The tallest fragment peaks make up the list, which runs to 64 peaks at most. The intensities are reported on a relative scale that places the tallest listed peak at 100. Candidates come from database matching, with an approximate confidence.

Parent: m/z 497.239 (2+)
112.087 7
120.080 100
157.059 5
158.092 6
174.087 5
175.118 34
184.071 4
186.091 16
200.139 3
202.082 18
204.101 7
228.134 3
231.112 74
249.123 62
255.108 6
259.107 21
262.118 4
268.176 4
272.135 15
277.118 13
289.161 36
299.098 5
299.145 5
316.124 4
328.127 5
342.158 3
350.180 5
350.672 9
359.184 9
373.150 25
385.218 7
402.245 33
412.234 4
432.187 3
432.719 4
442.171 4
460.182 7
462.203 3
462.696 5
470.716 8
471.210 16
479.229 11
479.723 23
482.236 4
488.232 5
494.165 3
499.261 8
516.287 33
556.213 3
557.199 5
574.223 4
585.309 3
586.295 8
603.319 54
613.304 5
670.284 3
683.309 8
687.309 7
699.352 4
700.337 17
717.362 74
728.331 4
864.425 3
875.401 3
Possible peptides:
* EFNSNLNR | high
Molecular formula: C41H64N14O15 | Share of listed intensity explained: 73% | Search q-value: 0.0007 | Protein match: PHD finger protein 10 (PHF10, Q8WUB8) | Protein positions: 209-216 | Precursor neutral mass: 992.463 Da | Specificity: one end was not made by the enzyme | Order taken from the database: none
Annotated peaks: 112.09 is imm(R-NH3) | 120.08 is imm(F) | 158.09 is y1-NH3 | 174.09 is NS-CO internal | 175.12 is y1 | 184.07 is NS-H2O internal | 200.14 is NL-CO internal | 202.08 is NS internal | 228.13 is NL internal | 249.12 is a2 | 259.11 is b2-H2O | 262.12 is FN internal | 272.14 is y2-NH3 | 277.12 is b2 | 289.16 is y2 | 316.12 is NSN internal | 350.18 is y6-H2O++ | 350.67 is y6-NH3++ | 359.18 is y6++ | 373.15 is b3-H2O | 385.22 is y3-NH3 | 402.25 is y3 | 432.72 is y7++ | 460.18 is b4-H2O | 488.23 is parent-H2O++ | 499.26 is y4-NH3 | 516.29 is y4 | 574.22 is b5-H2O | 585.31 is y5-H2O | 586.30 is y5-NH3 | 603.32 is y5 | 687.31 is b6-H2O | 699.35 is y6-H2O | 700.34 is y6-NH3 | 717.36 is y6 | 864.43 is y7

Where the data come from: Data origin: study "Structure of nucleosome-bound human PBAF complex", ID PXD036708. Species sampled: Homo sapiens. Recorded for this sample: strain: Expi293F; material: purified recombinant PBAF complex bound to acetylated nucleosome; treatment: DSS cross-linking with ADP-BeF3. The digest was prepared with trypsin. Which instrument and fragmentation? Q Exactive and HCD.